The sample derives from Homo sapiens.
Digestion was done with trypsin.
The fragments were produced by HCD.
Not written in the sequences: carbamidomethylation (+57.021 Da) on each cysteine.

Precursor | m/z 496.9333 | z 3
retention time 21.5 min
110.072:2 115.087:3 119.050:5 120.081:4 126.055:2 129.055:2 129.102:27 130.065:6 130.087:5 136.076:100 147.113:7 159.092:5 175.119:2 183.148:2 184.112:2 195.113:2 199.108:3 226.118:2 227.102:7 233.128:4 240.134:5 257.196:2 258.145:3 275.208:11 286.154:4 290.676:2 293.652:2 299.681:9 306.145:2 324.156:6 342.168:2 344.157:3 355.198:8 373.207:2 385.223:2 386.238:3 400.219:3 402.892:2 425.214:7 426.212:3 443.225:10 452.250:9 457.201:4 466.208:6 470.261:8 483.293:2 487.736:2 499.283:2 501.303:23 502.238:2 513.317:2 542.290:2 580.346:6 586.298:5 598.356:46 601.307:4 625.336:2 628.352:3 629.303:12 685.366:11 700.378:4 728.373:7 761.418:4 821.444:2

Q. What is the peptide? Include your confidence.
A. [+43.0058]-GDKVWVYPPEKK
Chance of being right: 99%

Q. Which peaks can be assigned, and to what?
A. 147.113 y1, 275.208 y2, 501.303 y4, 598.356 y5, 299.681 y5(2+), 761.418 y6, 344.157 b3, 443.225 b4, 629.303 b5, 728.373 b6, 129.102 y1-18, 130.087 y1-17, 257.196 y2-18, 386.238 y3-18, 483.293 y4-18, 580.346 y5-18, 290.676 y5-18(2+), 425.214 b4-18, 601.307 a5, 700.378 a6, 195.113 int. PP, 199.108 int. PE-28, 227.102 int. PE, 240.134 int. EK-18, 258.145 int. EK, 286.154 int. VW, 306.145 int. PPE-18, 324.156 int. PPE, 355.198 int. PEK, 385.223 int. VWV, 452.250 int. PPEK, 513.317 int. KVWV, 136.076 imm Y, 159.092 imm W

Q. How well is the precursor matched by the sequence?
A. That is an error of +0.5 ppm, since the calculated m/z is 496.9330.

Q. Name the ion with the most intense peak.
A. The peak at m/z 136.076 is the ion imm Y, which here means the immonium ion of tyrosine.